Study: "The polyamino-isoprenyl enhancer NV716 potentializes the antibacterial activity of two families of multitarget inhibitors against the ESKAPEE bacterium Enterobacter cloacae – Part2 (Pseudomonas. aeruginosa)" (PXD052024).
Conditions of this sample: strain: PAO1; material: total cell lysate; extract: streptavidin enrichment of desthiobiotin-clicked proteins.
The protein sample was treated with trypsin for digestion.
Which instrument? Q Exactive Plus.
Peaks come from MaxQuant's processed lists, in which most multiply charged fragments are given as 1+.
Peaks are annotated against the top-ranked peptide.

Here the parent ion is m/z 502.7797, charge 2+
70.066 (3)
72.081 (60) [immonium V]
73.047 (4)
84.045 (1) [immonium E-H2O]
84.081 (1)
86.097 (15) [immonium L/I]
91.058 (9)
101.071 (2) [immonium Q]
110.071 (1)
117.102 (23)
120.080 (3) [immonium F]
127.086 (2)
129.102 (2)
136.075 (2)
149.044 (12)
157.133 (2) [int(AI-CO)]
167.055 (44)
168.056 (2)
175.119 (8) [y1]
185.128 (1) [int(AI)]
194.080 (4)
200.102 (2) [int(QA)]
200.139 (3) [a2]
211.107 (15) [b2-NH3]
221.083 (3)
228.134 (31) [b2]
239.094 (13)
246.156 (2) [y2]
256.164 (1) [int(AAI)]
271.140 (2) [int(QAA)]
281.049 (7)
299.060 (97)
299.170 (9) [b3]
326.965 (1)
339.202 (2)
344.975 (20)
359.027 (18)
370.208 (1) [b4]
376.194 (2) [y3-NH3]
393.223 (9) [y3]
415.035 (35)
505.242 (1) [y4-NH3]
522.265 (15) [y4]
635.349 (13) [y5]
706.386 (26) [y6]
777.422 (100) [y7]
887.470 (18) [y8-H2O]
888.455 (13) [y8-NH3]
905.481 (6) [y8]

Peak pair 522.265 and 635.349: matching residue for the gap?
Spacing 113.084 -> leucine or isoleucine (L/I), residue mass 113.084.

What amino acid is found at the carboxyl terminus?
Residue: arginine (R).

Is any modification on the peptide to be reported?
No, nothing to report.

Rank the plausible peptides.
VQAAIEFAR 99%

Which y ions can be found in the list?
y1, y2, y3, y4, y5, y6, y7 and y8.

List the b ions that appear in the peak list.
b2, b3 and b4.

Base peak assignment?
Assignment for m/z 777.422: y7, i.e. the last 7 residues (AAIEFAR), charge 1+.